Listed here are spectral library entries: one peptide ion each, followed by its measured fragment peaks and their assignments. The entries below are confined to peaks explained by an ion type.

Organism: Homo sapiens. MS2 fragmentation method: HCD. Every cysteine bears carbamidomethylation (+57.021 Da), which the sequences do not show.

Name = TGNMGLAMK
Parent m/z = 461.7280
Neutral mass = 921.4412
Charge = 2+
m/z (Th)	RelativeIntensity	label
129.102	488	y1-H2O
130.086	319	y1-NH3
131.082	592	a2
143.118	87	internal GL-CO
147.113	661	y1
159.077	766	b2
171.113	110	internal GL
172.072	121	internal GN
218.096	92	internal NM-CO
242.150	458	internal GLA
246.091	177	internal NM
260.143	90	y2-H2O
273.120	567	b3
278.153	804	y2
302.153	210	internal MGL
303.112	260	internal GNM
349.191	841	y3
373.190	224	internal MGLA
416.196	108	internal NMGL
519.296	1000	y5
650.337	446	y6
747.356	114	y7-NH3
764.382	287	y7
804.374	254	y8-NH3
821.401	431	y8
$$$$
Confidence in the match: high, 99%

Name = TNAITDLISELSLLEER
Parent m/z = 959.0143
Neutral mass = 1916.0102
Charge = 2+
m/z (Th)	RelativeIntensity	label
175.119	101	y1
201.123	29	internal IS
215.139	34	internal IT
216.098	533	b2
287.135	1000	b3
304.161	117	y2
330.167	77	internal ITD
372.225	29	a4
400.220	129	b4
401.202	36	internal AITD
433.206	120	y3
546.288	142	y4
598.282	91	b6-H2O
599.269	33	b6-NH3
616.296	116	b6
659.372	102	y5
711.367	68	b7-H2O
729.377	83	b7
746.406	204	y6
842.460	39	b8
859.488	189	y7
988.536	167	y8
1075.563	784	y9
1188.650	439	y10
1301.737	149	y11
1416.766	203	y12
1517.805	484	y13
1630.892	82	y14
$$$$
Confidence in the match: high, 99%

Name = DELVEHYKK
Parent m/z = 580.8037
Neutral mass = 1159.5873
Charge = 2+
m/z (Th)	RelativeIntensity	label
110.072	319	immonium H
129.103	202	y1-H2O
130.087	135	y1-NH3
136.076	64	immonium Y
147.113	269	y1
217.083	530	a2
245.078	1000	b2
249.100	97	internal EH-H2O
267.109	75	internal EH
275.209	127	y2
292.167	63	internal YK
301.132	96	internal HY
330.165	66	a3
358.162	432	b3
366.178	98	internal VEH
429.227	71	internal HYK
430.174	68	internal EHY
438.272	185	y3
458.768	335	y7++
514.285	95	y8-H2O++
523.290	128	y8++
571.799	107	prec-H2O++
572.299	152	prec-H2O++ M+1
575.334	255	y4
686.359	78	y5-H2O
704.375	486	y5
723.338	124	b6
803.444	633	y6
886.393	145	b7
916.530	359	y7
1014.499	101	b8
$$$$
Confidence in the match: high, 99%

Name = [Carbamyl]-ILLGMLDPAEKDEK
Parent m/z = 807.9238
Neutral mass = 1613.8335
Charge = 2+
m/z (Th)	RelativeIntensity	label
129.102	456	a1
147.113	63	y1
157.097	640	b1
199.181	168	internal LL-CO
227.175	100	internal LL
258.145	125	y2-H2O
270.182	874	b2
276.156	83	y2
284.197	158	internal LLG
298.140	107	internal PAE
302.153	73	internal LGM
373.173	49	y3-H2O
383.266	231	b3
391.183	89	y3
413.166	48	internal DPAE
417.180	61	internal GMLD
426.235	150	internal PAEK
440.287	360	b4
519.277	186	y4
541.262	207	internal PAEKD
616.793	48	y11++
648.321	102	y5
670.305	142	internal PAEKDE
719.355	45	y6
798.401	116	y7-H2O
816.411	1000	y7
931.437	194	y8
1044.520	130	y9
1175.555	69	y10
1232.584	324	y11
1345.669	111	y12
$$$$
Confidence in the match: high, 99%